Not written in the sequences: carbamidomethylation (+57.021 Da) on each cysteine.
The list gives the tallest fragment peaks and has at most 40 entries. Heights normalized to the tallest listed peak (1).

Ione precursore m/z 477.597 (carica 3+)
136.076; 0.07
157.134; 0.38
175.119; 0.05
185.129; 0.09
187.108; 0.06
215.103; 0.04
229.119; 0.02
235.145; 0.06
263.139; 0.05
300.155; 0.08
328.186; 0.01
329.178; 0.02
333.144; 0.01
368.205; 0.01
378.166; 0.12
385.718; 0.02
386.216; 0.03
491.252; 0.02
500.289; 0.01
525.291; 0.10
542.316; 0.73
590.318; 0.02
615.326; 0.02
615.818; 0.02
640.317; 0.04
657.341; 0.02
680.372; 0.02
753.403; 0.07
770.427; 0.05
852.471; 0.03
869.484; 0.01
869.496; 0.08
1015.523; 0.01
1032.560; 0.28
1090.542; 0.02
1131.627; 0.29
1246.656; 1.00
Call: AIDVYVLDPNRR
Assignment confidence: 0.99
Molecular formula: C63H103N19O19 | Theoretical neutral mass: 1429.7678 Da | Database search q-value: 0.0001 | Source protein: CD109 antigen (LOC113505287, A0A7E5WTV5) | Location: 273-284 | Neutral mass: 1429.769 Da
Assigned peaks: immonium Y at 136.08, a(2) at 157.13, y(1) at 175.12, b(2) at 185.13, DV-28 internal at 187.11, DV internal at 215.10, ID internal at 229.12, VY-28 internal at 235.15, VY internal at 263.14, b(3) at 300.16, IDV internal at 328.19, y(5)^2 at 329.18, PNR internal at 368.21, DVY internal at 378.17, y(6)^2 at 385.72, IDVY internal at 491.25, y(4)-17 at 525.29, y(4) at 542.32, y(5)-17 at 640.32, y(5) at 657.34, y(11)^2 at 680.37, y(6)-17 at 753.40, y(6) at 770.43, y(7)-17 at 852.47, y(7) at 869.50, y(8)-17 at 1015.52, y(8) at 1032.56, y(9) at 1131.63, y(10) at 1246.66

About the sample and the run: Organisms in this study: Spodoptera frugiperda and Trichoplusia ni. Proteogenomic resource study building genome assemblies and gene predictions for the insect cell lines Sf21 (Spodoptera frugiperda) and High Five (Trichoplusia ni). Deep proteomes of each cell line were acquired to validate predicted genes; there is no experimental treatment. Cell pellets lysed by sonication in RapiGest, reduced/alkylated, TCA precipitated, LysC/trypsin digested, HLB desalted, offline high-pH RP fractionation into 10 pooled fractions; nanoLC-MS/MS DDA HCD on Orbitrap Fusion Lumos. Sample conditions: strain: High Five; material: cells; extract: tryptic peptides, high pH reversed-phase prefractionated; method: MaxQuant Andromeda peak list, HCD FTMS. Proteolysis: trypsin. Fragment m/z values are singly charged equivalents where a charge could be assigned, and as recorded otherwise.